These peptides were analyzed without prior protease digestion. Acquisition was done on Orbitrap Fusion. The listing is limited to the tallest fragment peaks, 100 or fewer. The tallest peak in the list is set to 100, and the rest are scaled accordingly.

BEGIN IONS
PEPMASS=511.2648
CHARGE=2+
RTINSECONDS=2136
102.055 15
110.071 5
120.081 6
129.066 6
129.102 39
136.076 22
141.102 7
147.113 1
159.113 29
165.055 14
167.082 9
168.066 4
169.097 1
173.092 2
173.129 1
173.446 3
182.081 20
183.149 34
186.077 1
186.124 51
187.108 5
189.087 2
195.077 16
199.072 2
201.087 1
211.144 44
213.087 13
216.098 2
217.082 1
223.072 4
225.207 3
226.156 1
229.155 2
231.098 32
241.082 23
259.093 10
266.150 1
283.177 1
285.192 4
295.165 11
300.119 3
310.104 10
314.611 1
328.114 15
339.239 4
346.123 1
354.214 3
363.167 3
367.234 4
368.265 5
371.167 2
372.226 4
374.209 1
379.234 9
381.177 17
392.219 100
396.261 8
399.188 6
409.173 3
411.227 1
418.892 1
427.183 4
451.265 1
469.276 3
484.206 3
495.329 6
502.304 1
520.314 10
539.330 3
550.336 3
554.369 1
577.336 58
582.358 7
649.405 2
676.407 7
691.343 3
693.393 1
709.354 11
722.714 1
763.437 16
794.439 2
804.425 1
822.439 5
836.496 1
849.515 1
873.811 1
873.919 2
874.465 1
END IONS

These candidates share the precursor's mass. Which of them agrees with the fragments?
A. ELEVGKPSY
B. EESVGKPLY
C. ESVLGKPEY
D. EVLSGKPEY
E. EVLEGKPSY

Answer: B (EESVGKPLY).

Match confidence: 99%
Assignments: 182.08 = y1; 295.17 = y2; 392.22 = y3; 520.31 = y4; 577.34 = y5; 676.41 = y6; 763.44 = y7; 259.09 = b2; 346.12 = b3; 374.21 = y3-H2O; 502.30 = y4-H2O; 874.47 = y8-H2O; 241.08 = b2-H2O; 328.11 = b3-H2O; 427.18 = b4-H2O; 484.21 = b5-H2O; 709.35 = b7-H2O; 822.44 = b8-H2O; 102.06 = a1; 231.10 = a2; 159.11 = int. SV-CO; 169.10 = int. SV-H2O; 183.15 = int. PL-CO; 186.12 = int. GK; 187.11 = int. SV; 189.09 = int. ES-CO; 199.07 = int. ES-H2O; 211.14 = int. PL; 217.08 = int. ES; 226.16 = int. KP; 283.18 = int. GKP; 285.19 = int. VGK; 339.24 = int. KPL; 372.23 = int. SVGK; 396.26 = int. GKPL; 136.08 = imm Y